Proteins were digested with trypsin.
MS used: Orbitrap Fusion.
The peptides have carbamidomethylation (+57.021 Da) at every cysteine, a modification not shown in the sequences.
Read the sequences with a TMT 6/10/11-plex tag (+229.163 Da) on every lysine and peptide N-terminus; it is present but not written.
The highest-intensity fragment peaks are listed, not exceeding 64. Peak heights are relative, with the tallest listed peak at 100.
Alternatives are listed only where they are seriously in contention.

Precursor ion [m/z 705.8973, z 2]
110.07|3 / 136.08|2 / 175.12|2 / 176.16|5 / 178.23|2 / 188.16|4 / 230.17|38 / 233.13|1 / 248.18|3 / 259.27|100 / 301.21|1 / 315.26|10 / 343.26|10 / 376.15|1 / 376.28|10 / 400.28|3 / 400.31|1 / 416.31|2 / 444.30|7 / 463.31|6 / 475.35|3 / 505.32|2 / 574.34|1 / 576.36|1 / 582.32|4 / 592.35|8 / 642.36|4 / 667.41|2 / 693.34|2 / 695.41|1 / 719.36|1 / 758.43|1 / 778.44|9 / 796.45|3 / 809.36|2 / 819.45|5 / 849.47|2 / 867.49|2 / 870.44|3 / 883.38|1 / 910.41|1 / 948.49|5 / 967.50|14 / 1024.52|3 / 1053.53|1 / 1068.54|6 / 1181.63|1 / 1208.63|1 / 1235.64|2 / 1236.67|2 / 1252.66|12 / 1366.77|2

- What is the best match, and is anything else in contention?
  1. ITPYDESK	firm

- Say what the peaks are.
  y_1 376.28
y_2 463.31
y_3 592.35
y_5 870.44
y_6 967.50
y_7 1068.54
b_1 343.26
b_2 444.30
b_5 819.45
b_6 948.49
y_3-H2O 574.34
a_1 315.26
a_2 416.31
internal-PYD 376.15
immonium Y 136.08
intact tag 230.17

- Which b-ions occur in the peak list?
  b1, b2, b5 and b6.

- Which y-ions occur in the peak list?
  y1, y2, y3, y5, y6 and y7.